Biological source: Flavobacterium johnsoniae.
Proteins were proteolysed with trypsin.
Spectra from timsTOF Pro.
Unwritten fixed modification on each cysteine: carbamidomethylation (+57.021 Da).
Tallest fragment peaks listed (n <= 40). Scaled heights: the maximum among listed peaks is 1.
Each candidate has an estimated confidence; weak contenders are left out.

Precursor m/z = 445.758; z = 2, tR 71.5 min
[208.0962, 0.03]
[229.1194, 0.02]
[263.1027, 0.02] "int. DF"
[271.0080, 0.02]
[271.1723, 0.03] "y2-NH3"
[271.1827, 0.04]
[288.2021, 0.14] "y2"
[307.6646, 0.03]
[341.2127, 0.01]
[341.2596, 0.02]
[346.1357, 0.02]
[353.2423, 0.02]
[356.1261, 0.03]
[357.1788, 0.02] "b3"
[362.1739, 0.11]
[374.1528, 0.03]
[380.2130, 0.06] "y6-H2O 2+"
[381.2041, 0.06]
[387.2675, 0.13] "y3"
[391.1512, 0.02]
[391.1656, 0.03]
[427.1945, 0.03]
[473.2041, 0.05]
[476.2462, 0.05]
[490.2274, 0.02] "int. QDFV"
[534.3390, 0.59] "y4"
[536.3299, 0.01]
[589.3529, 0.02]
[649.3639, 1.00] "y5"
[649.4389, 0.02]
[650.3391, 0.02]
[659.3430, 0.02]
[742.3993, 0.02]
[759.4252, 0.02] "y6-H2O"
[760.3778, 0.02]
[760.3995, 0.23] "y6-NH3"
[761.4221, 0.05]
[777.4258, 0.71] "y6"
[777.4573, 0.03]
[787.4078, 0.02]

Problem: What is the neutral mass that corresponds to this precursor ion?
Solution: Evaluating 2 × (m/z − 1.00728) gives 889.501 Da.

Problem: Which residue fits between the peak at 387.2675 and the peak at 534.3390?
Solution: For a gap of 147.0715, the match is phenylalanine (F), with residue mass 147.0684.

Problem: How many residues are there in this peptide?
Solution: Residues: 7.

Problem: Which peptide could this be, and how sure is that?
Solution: IQDFVIR
Probability: 99%